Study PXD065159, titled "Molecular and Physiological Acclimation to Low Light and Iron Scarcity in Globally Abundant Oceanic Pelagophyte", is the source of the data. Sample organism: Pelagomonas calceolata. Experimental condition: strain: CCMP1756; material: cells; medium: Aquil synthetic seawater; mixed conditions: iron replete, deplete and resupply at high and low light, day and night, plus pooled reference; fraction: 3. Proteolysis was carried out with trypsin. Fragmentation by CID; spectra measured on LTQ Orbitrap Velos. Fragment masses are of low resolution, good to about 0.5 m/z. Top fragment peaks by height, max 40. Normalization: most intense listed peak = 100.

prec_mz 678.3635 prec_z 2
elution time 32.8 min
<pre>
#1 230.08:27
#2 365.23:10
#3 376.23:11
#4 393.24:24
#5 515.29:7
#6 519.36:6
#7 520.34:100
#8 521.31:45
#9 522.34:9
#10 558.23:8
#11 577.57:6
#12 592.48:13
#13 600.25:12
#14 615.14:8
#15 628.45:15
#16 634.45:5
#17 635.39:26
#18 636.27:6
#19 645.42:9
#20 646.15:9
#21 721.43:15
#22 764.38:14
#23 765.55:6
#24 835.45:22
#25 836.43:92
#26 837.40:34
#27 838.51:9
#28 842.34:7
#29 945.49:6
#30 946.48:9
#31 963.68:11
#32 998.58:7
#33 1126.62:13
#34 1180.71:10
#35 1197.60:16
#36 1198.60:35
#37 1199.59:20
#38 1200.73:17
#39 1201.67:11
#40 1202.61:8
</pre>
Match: [+229.1629]-YQAEDGSK[+229.1629] (confident)
Mods: a TMT 6/10/11-plex tag on the N-terminus and a TMT 6/10/11-plex tag on K8
Chemical formula: C53[13C]8H96N12[15N]2O20
Backbone bonds with an ion: 6 of 7
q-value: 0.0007
Neutral mass: 1354.712 Da
Order not fixed by the main ion series: G6-S7
Peak labels: 376.23 y1 | 520.34 y3 | 635.39 y4 | 764.38 y5 | 835.45 y6 | 393.24 b1 | 592.48 b3 | 721.43 b4 | 836.43 b5 | 945.49 y7-H2O | 946.48 y7-NH3 | 365.23 a1 | 636.27 y4 iso1 | 765.55 y5 iso1 | 837.40 b5 iso1